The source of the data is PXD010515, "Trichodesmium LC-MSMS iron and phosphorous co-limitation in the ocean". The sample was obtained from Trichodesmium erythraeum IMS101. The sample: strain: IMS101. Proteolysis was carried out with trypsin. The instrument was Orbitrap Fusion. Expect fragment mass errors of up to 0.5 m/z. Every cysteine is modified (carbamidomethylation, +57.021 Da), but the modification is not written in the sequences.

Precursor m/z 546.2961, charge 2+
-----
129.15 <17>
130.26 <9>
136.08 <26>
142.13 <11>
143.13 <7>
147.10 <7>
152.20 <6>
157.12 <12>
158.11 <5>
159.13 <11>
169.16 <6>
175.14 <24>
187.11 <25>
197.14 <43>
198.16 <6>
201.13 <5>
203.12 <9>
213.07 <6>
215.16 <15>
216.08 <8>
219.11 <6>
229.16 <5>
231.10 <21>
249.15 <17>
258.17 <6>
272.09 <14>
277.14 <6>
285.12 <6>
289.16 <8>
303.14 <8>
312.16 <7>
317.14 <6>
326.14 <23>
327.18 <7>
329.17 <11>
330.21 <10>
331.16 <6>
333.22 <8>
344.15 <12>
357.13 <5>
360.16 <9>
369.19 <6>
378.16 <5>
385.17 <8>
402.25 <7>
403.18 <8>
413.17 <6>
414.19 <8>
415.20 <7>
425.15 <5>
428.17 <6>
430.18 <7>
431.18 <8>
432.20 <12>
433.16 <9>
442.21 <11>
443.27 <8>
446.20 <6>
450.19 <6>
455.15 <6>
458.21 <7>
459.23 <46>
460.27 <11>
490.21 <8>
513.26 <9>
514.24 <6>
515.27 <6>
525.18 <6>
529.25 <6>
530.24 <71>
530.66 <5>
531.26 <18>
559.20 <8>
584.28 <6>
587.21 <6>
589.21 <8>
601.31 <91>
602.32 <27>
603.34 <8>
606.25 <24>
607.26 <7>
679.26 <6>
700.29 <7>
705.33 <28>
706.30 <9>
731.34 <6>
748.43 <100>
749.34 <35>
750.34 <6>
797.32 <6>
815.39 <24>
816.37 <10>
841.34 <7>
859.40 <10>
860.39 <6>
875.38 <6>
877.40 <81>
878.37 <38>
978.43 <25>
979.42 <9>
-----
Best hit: LTEFAAGINR
Estimated confidence: very strong
Modified residues: none
Molecular formula: C48H78N14O15
Calculated mass: 1090.5771 Da
Error: +0.5 ppm
Intensity explained: 55%
Protein: ABC transporter related (Tery_0331, Q119L9)
Annotated peaks:
m/z 157.12: y1-H2O
m/z 175.14: y1
m/z 187.11: a2
m/z 197.14: b2-H2O
m/z 215.16: b2
m/z 272.09: y2-NH3
m/z 289.16: y2
m/z 326.14: b3-H2O
m/z 344.15: b3
m/z 385.17: y3-NH3
m/z 402.25: y3
m/z 442.21: y4-NH3
m/z 459.23: y4
m/z 460.27: y4 13C
m/z 513.26: y5-NH3
m/z 530.24: y5
m/z 584.28: y6-NH3
m/z 601.31: y6
m/z 602.32: y6 13C
m/z 731.34: y7-NH3
m/z 748.43: y7
m/z 749.34: y7 13C
m/z 859.40: y8-H2O
m/z 877.40: y8
m/z 878.37: y8 13C
m/z 978.43: y9
m/z 979.42: y9 13C